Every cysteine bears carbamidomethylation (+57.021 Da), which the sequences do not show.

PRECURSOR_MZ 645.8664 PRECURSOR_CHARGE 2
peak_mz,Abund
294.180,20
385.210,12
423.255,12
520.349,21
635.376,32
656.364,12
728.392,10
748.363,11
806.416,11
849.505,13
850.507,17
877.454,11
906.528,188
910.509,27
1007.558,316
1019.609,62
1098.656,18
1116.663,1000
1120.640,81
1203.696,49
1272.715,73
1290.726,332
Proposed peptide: SSPLGK(+86.04)DLLFK
Conf.: high, 90%
Modifications: hydroxyisobutyrylation on K6
Formula: C60H99N13O18
Theoretical neutral mass: 1289.7231 Da
Precursor error: -3.8 ppm
Matched intensity: 76%
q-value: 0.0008
Protein's organism: Mus musculus
Observed mass: 1289.718 Da
Peak identities:
1116.663 → y9+
1290.726 → prec+
906.528 → y7+
1019.609 → y8+
1203.696 → y10+
635.376 → y5+
520.349 → y4+
294.180 → y2+
1098.656 → y9-H2O+
849.505 → y6+
385.210 → b4+
656.364 → b6+

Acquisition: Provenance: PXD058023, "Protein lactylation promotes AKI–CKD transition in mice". organism=Mus musculus. Conditions of this sample: material: kidney. Cleavage enzyme: trypsin. Instrument = timsTOF Pro. Fragment m/z values are singly charged equivalents where a charge could be assigned, and as recorded otherwise.